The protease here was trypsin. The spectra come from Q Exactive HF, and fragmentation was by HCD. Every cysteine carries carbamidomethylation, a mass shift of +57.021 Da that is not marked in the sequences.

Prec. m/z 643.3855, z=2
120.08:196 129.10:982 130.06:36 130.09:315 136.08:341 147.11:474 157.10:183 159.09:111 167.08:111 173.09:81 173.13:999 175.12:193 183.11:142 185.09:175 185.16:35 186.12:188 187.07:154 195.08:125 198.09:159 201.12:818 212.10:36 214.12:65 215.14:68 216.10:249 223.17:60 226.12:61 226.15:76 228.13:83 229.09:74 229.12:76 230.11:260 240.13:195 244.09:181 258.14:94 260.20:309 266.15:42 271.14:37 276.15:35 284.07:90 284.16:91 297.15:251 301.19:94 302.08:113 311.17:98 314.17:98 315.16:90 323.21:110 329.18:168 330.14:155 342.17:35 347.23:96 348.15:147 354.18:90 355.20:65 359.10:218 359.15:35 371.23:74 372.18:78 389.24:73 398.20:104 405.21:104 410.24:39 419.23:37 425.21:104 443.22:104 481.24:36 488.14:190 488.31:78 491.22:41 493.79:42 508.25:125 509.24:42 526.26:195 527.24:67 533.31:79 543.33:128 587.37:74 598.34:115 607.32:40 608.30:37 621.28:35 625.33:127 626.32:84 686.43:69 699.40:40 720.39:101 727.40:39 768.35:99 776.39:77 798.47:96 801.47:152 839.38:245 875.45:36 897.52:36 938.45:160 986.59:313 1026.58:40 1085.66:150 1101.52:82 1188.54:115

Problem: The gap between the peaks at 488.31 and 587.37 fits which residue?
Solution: The peaks are 99.06 apart, matching valine (V) with residue mass 99.07.

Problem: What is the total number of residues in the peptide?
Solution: It has 12 residues.

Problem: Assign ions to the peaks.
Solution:
129.10  y1-H2O
130.09  y1-NH3
147.11  y1
173.13  a2
183.11  b2-H2O
201.12  b2
260.20  y2
314.17  internal DVV
371.23  y3-H2O
389.24  y3
488.31  y4
493.79  y9++
543.33  y10++
587.37  y5
686.43  y6
699.40  b7
798.47  b8
801.47  y7
897.52  b9
986.59  y9
1026.58  b10
1085.66  y10

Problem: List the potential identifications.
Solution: SLVGKDVVVELK
Match confidence: 0.99
Alternatives: none

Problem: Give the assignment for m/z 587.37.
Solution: The signal at m/z 587.37 corresponds to y5, namely the last 5 residues (VVELK), charge 1+.

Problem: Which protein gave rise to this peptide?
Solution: U6 snRNA-associated Sm-like protein LSm2 (Lsm2, O35900), residues 9 to 20.

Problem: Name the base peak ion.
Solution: The annotation at m/z 173.13 is a2, which stands for the first 2 residues (SL), charge 1+, minus CO.